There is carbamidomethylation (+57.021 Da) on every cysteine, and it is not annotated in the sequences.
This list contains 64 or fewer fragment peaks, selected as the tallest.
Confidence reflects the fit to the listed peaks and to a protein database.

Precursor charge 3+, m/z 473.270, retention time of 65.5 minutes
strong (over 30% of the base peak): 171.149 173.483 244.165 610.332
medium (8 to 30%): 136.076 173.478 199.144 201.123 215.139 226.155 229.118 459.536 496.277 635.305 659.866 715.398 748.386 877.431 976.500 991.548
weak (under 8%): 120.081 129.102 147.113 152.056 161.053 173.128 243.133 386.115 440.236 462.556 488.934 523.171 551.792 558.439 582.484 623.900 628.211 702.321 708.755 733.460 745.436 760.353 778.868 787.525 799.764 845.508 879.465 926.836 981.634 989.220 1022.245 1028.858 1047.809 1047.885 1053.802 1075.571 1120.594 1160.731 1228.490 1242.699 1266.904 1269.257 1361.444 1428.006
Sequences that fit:
1. VVVELYDKEVPK (very strong)
Mods: none | Theoretical neutral mass: 1416.7864 Da | Explained intensity: 41% | Measured neutral mass: 1416.788 Da
Fragment ions:
y1-H2O: 129.10
immonium Y: 136.08
y1: 147.11
a2: 171.15
b2: 199.14
y2-H2O: 226.16
y2: 244.17
y8++: 496.28
y9-H2O++: 551.79
y10++: 610.33
y11++: 659.87
y6: 715.40
y8: 991.55
b9: 1075.57
y9: 1120.59

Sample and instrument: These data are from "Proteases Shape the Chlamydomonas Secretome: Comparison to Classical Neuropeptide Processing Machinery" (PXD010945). This sample is of Chlamydomonas reinhardtii origin. Conditions of this sample: material: soluble secretome of mating gametes; extract: SDS-PAGE gel slice, tryptic digest. Protease used: trypsin. Acquired on Orbitrap Fusion with HCD.